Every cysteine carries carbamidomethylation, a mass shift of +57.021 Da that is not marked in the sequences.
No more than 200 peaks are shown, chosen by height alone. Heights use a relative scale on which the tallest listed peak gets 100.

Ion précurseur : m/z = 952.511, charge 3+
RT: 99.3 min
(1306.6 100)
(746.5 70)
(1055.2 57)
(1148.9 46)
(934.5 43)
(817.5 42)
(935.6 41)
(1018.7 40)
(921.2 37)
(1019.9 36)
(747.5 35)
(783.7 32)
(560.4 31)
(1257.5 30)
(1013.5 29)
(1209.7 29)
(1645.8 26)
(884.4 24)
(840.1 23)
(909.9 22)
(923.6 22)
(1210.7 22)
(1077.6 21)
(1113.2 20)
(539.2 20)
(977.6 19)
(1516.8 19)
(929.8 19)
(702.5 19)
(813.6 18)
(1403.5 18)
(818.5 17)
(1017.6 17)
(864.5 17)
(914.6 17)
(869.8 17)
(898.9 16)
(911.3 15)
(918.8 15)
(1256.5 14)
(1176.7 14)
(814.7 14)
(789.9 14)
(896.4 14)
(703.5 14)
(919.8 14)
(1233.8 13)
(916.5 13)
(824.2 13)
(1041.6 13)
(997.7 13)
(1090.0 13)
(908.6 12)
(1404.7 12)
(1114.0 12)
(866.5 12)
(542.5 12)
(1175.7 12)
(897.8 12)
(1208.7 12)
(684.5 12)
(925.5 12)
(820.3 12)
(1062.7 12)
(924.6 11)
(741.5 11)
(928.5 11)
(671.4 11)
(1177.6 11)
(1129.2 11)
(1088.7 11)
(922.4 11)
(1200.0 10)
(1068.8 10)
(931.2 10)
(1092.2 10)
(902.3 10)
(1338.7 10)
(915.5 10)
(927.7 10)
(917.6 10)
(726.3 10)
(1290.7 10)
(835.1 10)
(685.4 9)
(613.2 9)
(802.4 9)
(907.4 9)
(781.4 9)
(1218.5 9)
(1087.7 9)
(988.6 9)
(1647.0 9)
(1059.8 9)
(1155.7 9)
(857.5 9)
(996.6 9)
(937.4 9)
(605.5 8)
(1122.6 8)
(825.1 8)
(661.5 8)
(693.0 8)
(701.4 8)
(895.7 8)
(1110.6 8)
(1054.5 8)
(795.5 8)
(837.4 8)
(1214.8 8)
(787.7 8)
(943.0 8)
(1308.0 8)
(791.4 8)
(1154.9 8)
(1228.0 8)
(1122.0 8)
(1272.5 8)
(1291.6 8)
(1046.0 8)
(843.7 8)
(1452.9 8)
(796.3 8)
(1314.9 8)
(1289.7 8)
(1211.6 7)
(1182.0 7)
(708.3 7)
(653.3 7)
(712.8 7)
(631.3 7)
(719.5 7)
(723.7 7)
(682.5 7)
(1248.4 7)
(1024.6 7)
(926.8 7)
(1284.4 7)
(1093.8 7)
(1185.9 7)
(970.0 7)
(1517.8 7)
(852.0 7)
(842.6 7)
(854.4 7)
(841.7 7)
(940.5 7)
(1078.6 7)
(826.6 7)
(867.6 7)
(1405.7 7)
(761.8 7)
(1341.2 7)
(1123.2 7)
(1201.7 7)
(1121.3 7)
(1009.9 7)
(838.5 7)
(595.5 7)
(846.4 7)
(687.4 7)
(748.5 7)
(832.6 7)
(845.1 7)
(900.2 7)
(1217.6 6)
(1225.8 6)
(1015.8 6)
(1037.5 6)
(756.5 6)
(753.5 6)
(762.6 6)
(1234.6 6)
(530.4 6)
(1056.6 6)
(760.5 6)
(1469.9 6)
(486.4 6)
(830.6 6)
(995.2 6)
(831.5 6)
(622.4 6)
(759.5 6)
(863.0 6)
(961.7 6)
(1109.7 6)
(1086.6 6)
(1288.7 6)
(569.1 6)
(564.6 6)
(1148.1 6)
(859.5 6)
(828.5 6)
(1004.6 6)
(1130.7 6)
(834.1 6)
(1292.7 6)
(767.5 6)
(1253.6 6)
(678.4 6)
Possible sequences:
  DGLAHGGIVELPPEEAAALLAEAAGTNLR, 90%
Chemical formula: C124H203N35O42 | Calculated monoisotopic mass: 2854.4825 Da | Share of listed intensity explained: 13% | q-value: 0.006 | Protein's organism: Myxococcus xanthus | Measured neutral mass: 2854.511 Da
Labelled peaks: y5+ = 560.4, y6+ = 631.3, y14++ = 671.4, y7+ = 702.5, b9-H2O+ = 802.4, b18++ = 864.5, y9-H2O+ = 884.4, y18++ = 897.8, y9+ = 902.3, b19++ = 921.2, b20++ = 977.6, y20++ = 1018.7, b22++ = 1077.6, y11-H2O+ = 1110.6, b23++ = 1113.2, b24++ = 1148.9

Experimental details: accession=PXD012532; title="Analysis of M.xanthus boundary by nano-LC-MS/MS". The sample was obtained from Myxococcus xanthus DK 1622. Digested with trypsin. Spectra from LTQ Orbitrap Velos, fragmentation method CID. MS2 resolution: low (0.5 m/z tolerance).